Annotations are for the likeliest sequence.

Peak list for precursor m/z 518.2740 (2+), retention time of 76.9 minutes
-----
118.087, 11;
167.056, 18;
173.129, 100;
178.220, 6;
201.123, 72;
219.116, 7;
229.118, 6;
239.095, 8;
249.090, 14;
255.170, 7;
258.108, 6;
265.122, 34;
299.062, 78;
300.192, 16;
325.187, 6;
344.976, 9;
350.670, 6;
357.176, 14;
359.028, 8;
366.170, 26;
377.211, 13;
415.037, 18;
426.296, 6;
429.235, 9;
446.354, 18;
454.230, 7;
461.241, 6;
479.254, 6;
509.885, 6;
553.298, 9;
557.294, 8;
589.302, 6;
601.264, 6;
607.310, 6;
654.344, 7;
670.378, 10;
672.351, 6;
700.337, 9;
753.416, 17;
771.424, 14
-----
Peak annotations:
y1: 118.087
y2: 265.122
y3: 366.170
y4: 479.254
y5: 607.310
b2: 201.123
b3: 300.192
b4: 429.235
b5: 557.294
b6: 670.378
b7: 771.424
y4-H2O: 461.241
y5-H2O: 589.302
b7-H2O: 753.416
a2: 173.129
int VE: 229.118
int TM[Oxidation]: 249.090
int EQ: 258.108
int VEQ: 357.176
ID: SLVEQLTM[Oxidation]V
Estimated probability: 99%
Other candidates: nothing close
Chemical formula: C44H78N10O16S
Explained intensity: 59%
Backbone bonds with an ion: 7 of 8
Organism: Homo sapiens

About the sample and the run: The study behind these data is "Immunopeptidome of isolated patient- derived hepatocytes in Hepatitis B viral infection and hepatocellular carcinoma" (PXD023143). Taxon: Homo sapiens. Prep note: protease digestion skipped. The spectra come from Orbitrap Fusion Lumos, and fragmentation was by HCD.